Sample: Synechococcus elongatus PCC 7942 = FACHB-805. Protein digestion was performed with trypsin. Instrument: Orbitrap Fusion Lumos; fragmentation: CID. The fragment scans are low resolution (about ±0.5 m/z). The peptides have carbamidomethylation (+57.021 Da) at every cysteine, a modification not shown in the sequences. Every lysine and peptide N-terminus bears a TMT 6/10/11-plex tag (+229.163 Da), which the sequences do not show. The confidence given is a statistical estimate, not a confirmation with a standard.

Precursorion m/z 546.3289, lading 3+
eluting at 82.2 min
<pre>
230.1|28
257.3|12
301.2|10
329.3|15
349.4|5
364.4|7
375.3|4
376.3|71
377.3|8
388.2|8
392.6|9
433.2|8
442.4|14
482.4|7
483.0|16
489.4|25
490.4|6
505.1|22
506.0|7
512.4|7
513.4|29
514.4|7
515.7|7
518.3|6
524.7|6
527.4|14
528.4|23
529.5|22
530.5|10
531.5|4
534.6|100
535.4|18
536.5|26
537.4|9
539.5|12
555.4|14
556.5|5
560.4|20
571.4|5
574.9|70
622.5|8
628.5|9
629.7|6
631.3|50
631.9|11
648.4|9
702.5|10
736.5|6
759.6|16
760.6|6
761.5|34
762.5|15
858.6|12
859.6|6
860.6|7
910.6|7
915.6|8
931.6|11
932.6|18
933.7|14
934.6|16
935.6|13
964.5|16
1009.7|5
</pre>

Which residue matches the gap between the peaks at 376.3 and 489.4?
Between the peaks lies a gap of 113.1, matching leucine or isoleucine (L/I), for which the residue mass is 113.1.

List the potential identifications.
LMTPEYIALK
Estimated probability: 0.98

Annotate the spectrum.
{"376.3": "y1", "574.9": "b8++", "631.3": "b9++", "489.4": "y2", "560.4": "y3", "964.5": "b6", "539.5": "b7++", "622.5": "b9-H2O++", "377.3": "y1 isotope", "490.4": "y2 isotope"}